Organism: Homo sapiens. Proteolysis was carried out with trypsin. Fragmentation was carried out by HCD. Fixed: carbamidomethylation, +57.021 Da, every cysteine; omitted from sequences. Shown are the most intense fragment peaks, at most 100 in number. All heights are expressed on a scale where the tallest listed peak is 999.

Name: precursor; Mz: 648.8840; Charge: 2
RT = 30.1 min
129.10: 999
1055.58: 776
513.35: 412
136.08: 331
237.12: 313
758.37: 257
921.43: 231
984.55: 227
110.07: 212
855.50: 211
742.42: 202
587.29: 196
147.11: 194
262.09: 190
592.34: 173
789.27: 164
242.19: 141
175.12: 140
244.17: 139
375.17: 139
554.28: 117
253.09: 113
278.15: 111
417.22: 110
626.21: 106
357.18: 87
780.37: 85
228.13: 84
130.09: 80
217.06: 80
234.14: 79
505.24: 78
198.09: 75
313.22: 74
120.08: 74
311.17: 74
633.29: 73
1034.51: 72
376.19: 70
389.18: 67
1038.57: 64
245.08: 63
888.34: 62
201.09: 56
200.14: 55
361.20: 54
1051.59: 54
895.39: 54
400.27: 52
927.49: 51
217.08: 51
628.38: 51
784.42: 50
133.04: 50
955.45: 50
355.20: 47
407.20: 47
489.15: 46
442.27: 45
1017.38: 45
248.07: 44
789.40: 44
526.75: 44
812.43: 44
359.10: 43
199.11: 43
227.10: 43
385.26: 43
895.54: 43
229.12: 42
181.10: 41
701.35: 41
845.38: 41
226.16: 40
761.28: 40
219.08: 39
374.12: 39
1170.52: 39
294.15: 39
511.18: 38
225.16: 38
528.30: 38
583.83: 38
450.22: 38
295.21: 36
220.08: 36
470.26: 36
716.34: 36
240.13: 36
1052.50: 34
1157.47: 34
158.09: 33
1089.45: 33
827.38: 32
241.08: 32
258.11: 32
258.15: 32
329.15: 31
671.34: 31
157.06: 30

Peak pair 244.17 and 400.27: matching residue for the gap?
The gap is 156.10, which matches arginine (R), residue mass 156.10.

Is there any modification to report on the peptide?
No.

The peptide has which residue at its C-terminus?
Lysine (K).

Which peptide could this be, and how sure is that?
* LKAELNDIRPK [confident]

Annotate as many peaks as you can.
y1 = 147.11, y2 = 244.17, y3 = 400.27, y4 = 513.35, y5 = 628.38, y6 = 742.42, y7 = 855.50, y8 = 984.55, y9 = 1055.58, y9++ = 528.30, y10++ = 592.34, b2 = 242.19, b3 = 313.22, b4 = 442.27, b7 = 784.42, y1-H2O = 129.10, y1-NH3 = 130.09, y2-H2O = 226.16, y9-NH3 = 1038.57, y10-NH3++ = 583.83, b2-NH3 = 225.16, b3-H2O = 295.21, int ELN = 357.18

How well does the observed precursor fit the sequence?
The theoretical m/z is 648.8853, which gives an error of -2.1 ppm.

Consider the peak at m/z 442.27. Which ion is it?
The peak at m/z 442.27 comes from b4, that is, the first 4 residues (LKAE), charge 1+.

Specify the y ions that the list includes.
y1, y2, y3, y4, y5, y6, y7, y8, y9 and y10.